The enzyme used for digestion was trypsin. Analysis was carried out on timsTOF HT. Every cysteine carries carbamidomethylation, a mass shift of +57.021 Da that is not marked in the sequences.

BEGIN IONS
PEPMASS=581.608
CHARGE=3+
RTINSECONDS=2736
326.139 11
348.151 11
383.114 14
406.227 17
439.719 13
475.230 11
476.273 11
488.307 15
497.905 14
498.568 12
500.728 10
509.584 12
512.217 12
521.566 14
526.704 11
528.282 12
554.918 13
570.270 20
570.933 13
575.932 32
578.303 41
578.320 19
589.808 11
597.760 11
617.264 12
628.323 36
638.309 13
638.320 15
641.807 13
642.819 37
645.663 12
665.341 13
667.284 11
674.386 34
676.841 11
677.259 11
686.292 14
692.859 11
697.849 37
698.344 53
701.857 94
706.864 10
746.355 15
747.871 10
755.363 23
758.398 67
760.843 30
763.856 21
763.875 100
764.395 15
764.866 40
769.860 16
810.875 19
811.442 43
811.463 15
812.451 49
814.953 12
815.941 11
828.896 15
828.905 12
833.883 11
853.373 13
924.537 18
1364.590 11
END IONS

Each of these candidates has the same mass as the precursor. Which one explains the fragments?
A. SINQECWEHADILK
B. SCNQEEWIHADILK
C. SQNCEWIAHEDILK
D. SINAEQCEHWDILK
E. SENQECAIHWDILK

Answer: E (SENQECAIHWDILK). Counting the matched b and y ions gives 1 for A, 1 for B, 1 for C, 4 for D and 8 for E.

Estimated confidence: confident
Peaks accounted for:
y4 488.307
y5 +W 674.386
y6 +H 811.442
y6²⁺ 406.227
y7 +I 924.537
y9²⁺ +CA 578.303
y10²⁺ +E 642.819
y12²⁺ +NQ 763.875
y12³⁺ 509.584
y11-H2O²⁺ 697.849
y11-NH3²⁺ 698.344
y12-NH3²⁺ 755.363
b9-NH3²⁺ 526.704
b11-NH3²⁺ 677.259
prec-NH3³⁺ 575.932
internal WDIL 528.282